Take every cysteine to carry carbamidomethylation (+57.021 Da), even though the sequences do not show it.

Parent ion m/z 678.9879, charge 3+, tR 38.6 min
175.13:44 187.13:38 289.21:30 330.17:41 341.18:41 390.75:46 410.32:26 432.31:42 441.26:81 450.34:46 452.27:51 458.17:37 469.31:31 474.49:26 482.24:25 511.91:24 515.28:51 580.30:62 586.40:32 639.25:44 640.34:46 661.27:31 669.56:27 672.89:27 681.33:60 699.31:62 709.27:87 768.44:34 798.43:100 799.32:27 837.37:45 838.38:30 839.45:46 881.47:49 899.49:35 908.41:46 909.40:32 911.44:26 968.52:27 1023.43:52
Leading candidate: RADDGPSVTLDAQEQYNR
Estimated confidence: 0.99
Modifications: none; Calculated mass: 2033.9403 Da; Precursor error: +0.8 ppm; Backbone bonds with an ion: 13 of 17; From protein: Efflux transporter outer membrane subunit (N4G62_18105, A0ABU5LW23); Position in protein: 87-104; Precursor neutral mass: 2033.942 Da; Stretches of unproven order: R1-D4, P6-S7
Peak identities:
- 175.13: y1
- 289.21: y2
- 410.32: y6-H2O 2+
- 450.34: b9 2+
- 452.27: y3
- 458.17: b4
- 515.28: b5
- 580.30: y4
- 672.89: p-H2O 3+
- 681.33: b7-H2O
- 699.31: b7
- 709.27: y5
- 798.43: b8
- 799.32: b8 isotope
- 837.37: y6
- 838.38: y6 isotope
- 899.49: b9
- 908.41: y7
- 909.40: y7 isotope
- 1023.43: y8

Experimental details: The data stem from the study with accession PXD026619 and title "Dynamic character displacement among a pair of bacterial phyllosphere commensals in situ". Species in the dataset: Rhizobium sp. Leaf68 and Sphingomonas sp. Leaf257. Proteins were subjected to digestion with trypsin. Instrument and fragmentation method: Orbitrap Fusion, HCD. Low-resolution MS/MS; allow 0.5 m/z on fragment masses.